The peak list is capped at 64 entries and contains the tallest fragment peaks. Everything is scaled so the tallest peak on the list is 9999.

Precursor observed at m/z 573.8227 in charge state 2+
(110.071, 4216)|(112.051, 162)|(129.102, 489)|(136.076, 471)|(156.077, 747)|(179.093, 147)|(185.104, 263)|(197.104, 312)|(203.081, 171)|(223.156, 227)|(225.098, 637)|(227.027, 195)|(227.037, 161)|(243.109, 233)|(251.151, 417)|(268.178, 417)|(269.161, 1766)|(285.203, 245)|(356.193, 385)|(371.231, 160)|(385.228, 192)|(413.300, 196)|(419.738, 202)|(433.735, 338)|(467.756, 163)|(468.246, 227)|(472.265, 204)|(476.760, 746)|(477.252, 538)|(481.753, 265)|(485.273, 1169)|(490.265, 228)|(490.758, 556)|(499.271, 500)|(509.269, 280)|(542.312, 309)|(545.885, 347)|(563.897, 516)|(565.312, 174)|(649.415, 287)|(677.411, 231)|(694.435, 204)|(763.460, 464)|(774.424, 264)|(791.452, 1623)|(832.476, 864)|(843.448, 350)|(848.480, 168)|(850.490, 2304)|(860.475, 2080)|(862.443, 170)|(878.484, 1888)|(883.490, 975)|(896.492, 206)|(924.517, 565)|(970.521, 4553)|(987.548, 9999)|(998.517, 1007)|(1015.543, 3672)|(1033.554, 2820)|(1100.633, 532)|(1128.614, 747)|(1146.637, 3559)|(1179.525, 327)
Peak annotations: 110.071 = immonium H, 136.076 = immonium Y, 251.151 = y2-H2O, 268.178 = b2-NH3, 269.161 = y2, 285.203 = b2, 356.193 = y3, 413.300 = b3, 499.271 = b8-H2O++, 565.312 = precursor-NH3++, 649.415 = a5, 677.411 = b5, 763.460 = a6, 774.424 = b6-NH3, 791.452 = b6, 850.490 = a7, 860.475 = b7-H2O, 862.443 = y7, 878.484 = b7, 987.548 = a8, 998.517 = b8-NH3, 1015.543 = b8, 1146.637 = precursor
Best candidate: KRKTYNSHL - 0.99
Modified residues: none; Chemical formula: C50H83N17O14; Theoretical neutral mass: 1145.6305 Da; Precursor error: +0.3 ppm; Bond coverage: 6 of 8; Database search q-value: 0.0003; From protein: Mitochondrial outer membrane protein SLC25A46 (SLC25A46, Q96AG3); Precursor neutral mass: 1145.631 Da

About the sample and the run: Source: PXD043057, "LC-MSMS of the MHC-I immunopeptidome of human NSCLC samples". Material from Homo sapiens was analysed. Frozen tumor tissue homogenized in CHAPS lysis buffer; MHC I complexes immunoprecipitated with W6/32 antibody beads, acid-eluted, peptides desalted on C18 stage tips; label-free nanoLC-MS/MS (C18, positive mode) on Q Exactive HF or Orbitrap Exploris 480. The sample: material: lung tumor tissue; clinical group: non-small cell lung carcinoma; extract: MHC class I immunoprecipitation (W6/32), eluted peptides. Take into account that no protease digestion was applied to these peptides.